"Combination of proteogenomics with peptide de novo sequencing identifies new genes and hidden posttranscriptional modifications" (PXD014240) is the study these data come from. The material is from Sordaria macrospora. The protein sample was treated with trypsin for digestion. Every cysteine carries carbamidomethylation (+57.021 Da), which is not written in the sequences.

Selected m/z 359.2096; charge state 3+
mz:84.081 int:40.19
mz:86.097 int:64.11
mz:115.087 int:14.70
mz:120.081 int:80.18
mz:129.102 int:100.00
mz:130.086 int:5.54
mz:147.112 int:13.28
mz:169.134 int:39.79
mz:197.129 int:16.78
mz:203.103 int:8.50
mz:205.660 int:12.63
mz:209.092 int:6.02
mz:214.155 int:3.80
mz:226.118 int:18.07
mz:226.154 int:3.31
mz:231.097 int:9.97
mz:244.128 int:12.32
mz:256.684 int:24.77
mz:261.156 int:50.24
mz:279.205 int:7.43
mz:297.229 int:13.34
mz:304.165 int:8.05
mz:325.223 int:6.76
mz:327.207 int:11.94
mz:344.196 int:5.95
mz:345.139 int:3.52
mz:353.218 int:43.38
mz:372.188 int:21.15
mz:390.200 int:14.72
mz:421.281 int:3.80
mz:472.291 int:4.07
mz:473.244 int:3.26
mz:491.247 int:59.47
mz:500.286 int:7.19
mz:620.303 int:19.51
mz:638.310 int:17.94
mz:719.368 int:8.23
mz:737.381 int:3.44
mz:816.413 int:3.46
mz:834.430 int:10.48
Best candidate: IKPVFTENK
Reliability: 0.99
PTMs: none | Molecular formula: C50H82N12O14 | Monoisotopic mass: 1074.6073 Da | Mass error: -0.3 ppm | Share of listed intensity explained: 79% | Bond coverage: 7 of 8 | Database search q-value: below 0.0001 | From protein: Biotin carboxylase (SMACR_09567, A0A8S8ZG96) | Location: 1328-1336 | Taxon: Sordaria macrospora | Measured neutral mass: 1074.607 Da
Explained peaks:
mz:84.081 int:40.19 Imm-K-NH3
mz:86.097 int:64.11 Imm-L/I
mz:115.087 int:14.70 ?
mz:120.081 int:80.18 Imm-F
mz:129.102 int:100.00 y1-H2O
mz:130.086 int:5.54 y1-NH3
mz:147.112 int:13.28 y1
mz:169.134 int:39.79 int PV-CO
mz:197.129 int:16.78 int PV
mz:203.103 int:8.50 int TE-CO
mz:205.660 int:12.63 ?
mz:209.092 int:6.02 ?
mz:214.155 int:3.80 ?
mz:226.118 int:18.07 ?
mz:226.154 int:3.31 int KP
mz:231.097 int:9.97 int TE
mz:244.128 int:12.32 y2-NH3
mz:256.684 int:24.77 ?
mz:261.156 int:50.24 y2
mz:279.205 int:7.43 ?
mz:297.229 int:13.34 ?
mz:304.165 int:8.05 ?
mz:325.223 int:6.76 int KPV
mz:327.207 int:11.94 ?
mz:344.196 int:5.95 int PVF
mz:345.139 int:3.52 int TEN
mz:353.218 int:43.38 ?
mz:372.188 int:21.15 y3-H2O
mz:390.200 int:14.72 y3
mz:421.281 int:3.80 b4-NH3
mz:472.291 int:4.07 int KPVF
mz:473.244 int:3.26 y4-H2O
mz:491.247 int:59.47 y4
mz:500.286 int:7.19 ?
mz:620.303 int:19.51 y5-H2O
mz:638.310 int:17.94 y5
mz:719.368 int:8.23 y6-H2O
mz:737.381 int:3.44 y6
mz:816.413 int:3.46 y7-H2O
mz:834.430 int:10.48 y7